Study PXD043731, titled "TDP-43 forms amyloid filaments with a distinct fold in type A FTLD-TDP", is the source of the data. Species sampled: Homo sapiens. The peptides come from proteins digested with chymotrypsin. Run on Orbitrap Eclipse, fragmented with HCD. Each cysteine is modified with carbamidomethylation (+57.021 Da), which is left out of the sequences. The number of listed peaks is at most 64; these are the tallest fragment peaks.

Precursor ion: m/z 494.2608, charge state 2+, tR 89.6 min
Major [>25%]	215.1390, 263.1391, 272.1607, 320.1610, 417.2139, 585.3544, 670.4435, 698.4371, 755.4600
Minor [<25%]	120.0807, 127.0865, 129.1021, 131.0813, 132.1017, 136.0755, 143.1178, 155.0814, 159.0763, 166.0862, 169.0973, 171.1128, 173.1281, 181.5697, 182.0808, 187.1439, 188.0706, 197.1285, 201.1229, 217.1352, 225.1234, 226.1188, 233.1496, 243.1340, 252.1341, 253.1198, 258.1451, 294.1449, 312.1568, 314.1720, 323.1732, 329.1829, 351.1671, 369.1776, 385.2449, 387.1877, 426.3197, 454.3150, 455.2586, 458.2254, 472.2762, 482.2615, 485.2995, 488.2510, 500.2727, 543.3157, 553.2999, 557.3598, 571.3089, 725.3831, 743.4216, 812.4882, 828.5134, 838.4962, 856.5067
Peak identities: 120.0807 = immonium F | 127.0865 = internal-PG-CO | 143.1178 = internal-GL-CO | 155.0814 = internal-PG | 166.0862 = y1 | 169.0973 = internal-AP | 171.1128 = internal-GL | 173.1281 = internal-LS-CO | 201.1229 = internal-LS | 215.1390 = a2 | 225.1234 = b2-H2O | 226.1188 = internal-APG | 243.1340 = b2 | 252.1341 = internal-PGP | 258.1451 = internal-LSG | 263.1391 = y2 | 312.1568 = b3-H2O | 320.1610 = y3 | 323.1732 = internal-APGP | 329.1829 = internal-SGLA | 369.1776 = b4-H2O | 387.1877 = b4 | 417.2139 = y4 | 472.2762 = a5 | 482.2615 = b5-H2O | 488.2510 = y5 | 500.2727 = b5 | 543.3157 = a6 | 553.2999 = b6-H2O | 571.3089 = b6 | 725.3831 = b8
Best hit: ELSGLAPGPF, probability 0.99
Chemical formula: C46H70N10O14 | Mass error: -0.3 ppm | Backbone bonds with an ion: 7 of 9 | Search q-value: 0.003 | From protein: Alpha-methylacyl-CoA racemase (AMACR, Q9UHK6) | Residues: 10-19 | Species: Homo sapiens